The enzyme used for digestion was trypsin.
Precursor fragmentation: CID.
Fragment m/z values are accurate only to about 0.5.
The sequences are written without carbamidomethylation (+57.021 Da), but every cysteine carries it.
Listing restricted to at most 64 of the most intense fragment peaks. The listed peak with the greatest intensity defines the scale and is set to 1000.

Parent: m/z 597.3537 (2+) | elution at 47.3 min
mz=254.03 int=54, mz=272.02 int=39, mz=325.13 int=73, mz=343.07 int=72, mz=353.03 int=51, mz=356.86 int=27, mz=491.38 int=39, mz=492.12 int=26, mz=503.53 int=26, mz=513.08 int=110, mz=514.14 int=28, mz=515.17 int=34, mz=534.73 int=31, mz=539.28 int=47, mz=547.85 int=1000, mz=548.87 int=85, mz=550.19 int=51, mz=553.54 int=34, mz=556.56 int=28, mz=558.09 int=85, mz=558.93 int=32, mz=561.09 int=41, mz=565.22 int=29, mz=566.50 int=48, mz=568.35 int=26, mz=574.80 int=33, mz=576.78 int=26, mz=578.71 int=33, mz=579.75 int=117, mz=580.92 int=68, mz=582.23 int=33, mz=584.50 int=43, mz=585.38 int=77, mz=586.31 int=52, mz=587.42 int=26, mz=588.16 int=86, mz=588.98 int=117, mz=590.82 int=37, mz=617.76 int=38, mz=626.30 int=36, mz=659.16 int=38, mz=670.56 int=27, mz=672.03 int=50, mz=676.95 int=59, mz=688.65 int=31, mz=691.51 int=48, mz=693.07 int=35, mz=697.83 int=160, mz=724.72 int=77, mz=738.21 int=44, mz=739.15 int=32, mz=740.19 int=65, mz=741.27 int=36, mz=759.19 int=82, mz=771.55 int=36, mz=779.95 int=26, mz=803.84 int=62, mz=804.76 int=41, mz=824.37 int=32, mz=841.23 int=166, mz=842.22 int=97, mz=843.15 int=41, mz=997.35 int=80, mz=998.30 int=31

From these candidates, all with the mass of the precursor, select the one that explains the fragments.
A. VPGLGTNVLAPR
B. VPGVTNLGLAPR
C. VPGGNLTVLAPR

B, VPGVTNLGLAPR.

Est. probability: 99%
Fragment assignments:
y2: 272.02
y3: 343.07
y5: 513.08
y6: 626.30
y7: 740.19
y8: 841.23
y10: 997.35
y11^2: 547.85
b4: 353.03
b8: 738.21
b6-18: 550.19
precursor-18^2: 588.16
precursor-17^2: 588.98
y5 M+1: 514.14
y7 M+1: 741.27
y8 M+1: 842.22
y10 M+1: 998.30